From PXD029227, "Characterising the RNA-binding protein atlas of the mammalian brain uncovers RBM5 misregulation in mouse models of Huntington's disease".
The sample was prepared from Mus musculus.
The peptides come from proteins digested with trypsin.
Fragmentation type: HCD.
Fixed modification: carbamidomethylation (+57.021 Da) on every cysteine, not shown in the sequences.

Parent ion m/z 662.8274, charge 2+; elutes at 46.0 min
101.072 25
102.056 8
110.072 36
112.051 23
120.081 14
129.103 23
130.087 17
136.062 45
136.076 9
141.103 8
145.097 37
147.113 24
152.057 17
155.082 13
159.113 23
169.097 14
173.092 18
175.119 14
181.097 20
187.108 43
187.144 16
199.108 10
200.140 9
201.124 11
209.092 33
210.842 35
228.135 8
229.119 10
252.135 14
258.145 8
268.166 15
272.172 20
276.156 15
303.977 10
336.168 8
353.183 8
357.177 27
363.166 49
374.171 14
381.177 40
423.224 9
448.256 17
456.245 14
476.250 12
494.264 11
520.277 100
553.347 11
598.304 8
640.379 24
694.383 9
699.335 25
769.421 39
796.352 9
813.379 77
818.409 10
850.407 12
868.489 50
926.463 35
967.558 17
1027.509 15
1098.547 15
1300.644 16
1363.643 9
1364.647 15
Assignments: no ion series assigned
Ranked matches: none found